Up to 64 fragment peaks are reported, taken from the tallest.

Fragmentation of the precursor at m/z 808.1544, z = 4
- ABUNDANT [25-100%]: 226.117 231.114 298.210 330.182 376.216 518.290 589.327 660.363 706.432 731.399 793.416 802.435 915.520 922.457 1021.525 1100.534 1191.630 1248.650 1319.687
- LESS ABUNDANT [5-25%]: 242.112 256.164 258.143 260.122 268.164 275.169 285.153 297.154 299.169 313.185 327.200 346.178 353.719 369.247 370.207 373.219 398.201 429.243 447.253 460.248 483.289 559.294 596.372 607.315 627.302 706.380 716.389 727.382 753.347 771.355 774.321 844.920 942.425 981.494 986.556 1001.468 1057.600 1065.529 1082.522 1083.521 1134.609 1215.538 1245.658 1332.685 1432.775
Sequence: MVVPAQTTQGSPIGSSPQMSGMAALAAAAAATQK
Reliability: very high
Could also be: none found
Modifications: none | Precursor error: -1.7 ppm | Bond coverage: 18 of 33 | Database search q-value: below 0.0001 | Protein match: Host cell factor 1 (hcfc1a, A0A671W569) | Protein positions: 518-551 | Organism: Sparus aurata | Neutral mass: 3228.588 Da | Residues whose order the peaks leave open: M1-V2, P4-T7, T8-S11, P12-S16, P17-M19, G21-M22, Q33-K34
Assigned peaks: 226.117 (int PQ), 231.114 (b2), 242.112 (int GSP), 256.164 (int AAL), 258.143 (y2-NH3), 268.164 (int VPA), 275.169 (y2), 285.153 (int AAAA), 297.154 (int PAQ), 327.200 (int AALA), 330.182 (b3), 376.216 (y3), 398.201 (int PAQT), 429.243 (y4-H2O), 447.253 (y4), 518.290 (y5), 589.327 (y6), 627.302 (int PAQTTQ), 660.363 (y7), 727.382 (b7), 731.399 (y8), 802.435 (y9), 844.920 (y18++), 915.520 (y10), 986.556 (y11), 1057.600 (y12), 1065.529 (y23++), 1082.522 (b11-H2O), 1083.521 (b11-H2O iso1), 1100.534 (b11), 1245.658 (y14), 1332.685 (y15)

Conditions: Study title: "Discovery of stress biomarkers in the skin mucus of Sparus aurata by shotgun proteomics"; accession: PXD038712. The sample was prepared from Sparus aurata. Sample conditions: material: skin mucus; treatment: hypoxia. Proteolytic enzyme: trypsin. Spectra from Q Exactive.